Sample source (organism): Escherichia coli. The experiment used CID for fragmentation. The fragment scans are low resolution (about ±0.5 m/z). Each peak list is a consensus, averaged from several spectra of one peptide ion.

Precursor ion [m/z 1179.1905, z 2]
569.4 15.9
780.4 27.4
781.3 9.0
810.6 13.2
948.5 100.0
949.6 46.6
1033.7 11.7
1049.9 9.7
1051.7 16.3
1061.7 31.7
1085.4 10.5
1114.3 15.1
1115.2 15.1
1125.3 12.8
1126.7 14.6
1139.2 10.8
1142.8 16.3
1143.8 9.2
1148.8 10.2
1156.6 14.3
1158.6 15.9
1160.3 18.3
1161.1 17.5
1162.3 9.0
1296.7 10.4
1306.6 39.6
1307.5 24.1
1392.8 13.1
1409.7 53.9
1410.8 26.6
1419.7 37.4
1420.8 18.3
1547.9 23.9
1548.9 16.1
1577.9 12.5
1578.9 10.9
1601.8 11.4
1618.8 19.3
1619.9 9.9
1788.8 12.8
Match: LKLASILAKLMNLPAPNPEAPR (90%)
Calculated monoisotopic mass: 2356.3665 Da
Intensity explained: 76%
Bonds covered: 8 of 21
From protein: Acetyl-coenzyme A carboxylase carboxyl transferase subunit beta (accD, P0A9Q5)
Residues: 268-289
Species: Escherichia coli
Order not shown by the fragments: L1-L7, M11-N12, P14-A15, P16-N17, P18-R22
Identified fragments: [(569.4, "y5"), (780.4, "y7"), (781.3, "y7+i"), (810.6, "b8"), (948.5, "y9"), (949.6, "y9+i"), (1033.7, "b10-H2O"), (1051.7, "b10"), (1061.7, "y10"), (1158.6, "y11-NH3"), (1296.7, "b12"), (1306.6, "y12"), (1307.5, "y12+i"), (1392.8, "b13-NH3"), (1409.7, "b13"), (1410.8, "b13+i"), (1419.7, "y13"), (1420.8, "y13+i"), (1547.9, "y14"), (1548.9, "y14+i"), (1577.9, "b15"), (1578.9, "b15+i"), (1601.8, "y15-NH3"), (1618.8, "y15"), (1619.9, "y15+i")]